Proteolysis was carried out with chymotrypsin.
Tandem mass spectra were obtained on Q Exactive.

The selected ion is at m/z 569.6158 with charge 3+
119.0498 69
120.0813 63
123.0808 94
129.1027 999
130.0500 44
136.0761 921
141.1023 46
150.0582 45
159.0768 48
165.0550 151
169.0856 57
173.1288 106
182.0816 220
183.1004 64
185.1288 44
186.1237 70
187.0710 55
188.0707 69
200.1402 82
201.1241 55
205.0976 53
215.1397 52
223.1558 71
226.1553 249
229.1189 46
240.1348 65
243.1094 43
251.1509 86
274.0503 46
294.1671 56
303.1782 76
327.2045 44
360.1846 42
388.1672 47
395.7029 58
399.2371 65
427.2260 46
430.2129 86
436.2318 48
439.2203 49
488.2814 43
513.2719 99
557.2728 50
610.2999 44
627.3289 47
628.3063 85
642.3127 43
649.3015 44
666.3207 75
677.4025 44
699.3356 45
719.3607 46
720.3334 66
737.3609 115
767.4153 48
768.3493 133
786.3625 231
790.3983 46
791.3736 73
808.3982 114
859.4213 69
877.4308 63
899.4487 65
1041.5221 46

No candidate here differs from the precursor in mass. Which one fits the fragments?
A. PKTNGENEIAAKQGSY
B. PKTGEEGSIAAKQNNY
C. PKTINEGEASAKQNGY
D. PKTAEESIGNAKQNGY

B fits best.

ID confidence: 99%
Peaks accounted for:
mz,ion
182.0816,y(1)
666.3207,y(5)
737.3609,y(6)
808.3982,y(7)
226.1553,b(2)
327.2045,b(3)
513.2719,b(5)
642.3127,b(6)
699.3356,b(7)
786.3625,b(8)
899.4487,b(9)
1041.5221,b(11)
649.3015,y(5)-NH3
720.3334,y(6)-NH3
791.3736,y(7)-NH3
768.3493,b(8)-H2O
159.0768,internal TG
173.1288,internal SI-CO
185.1288,internal IA
187.0710,internal GE
200.1402,internal AK
201.1241,internal SI
243.1094,internal QN
399.2371,internal AAKQ
136.0761,imm. Y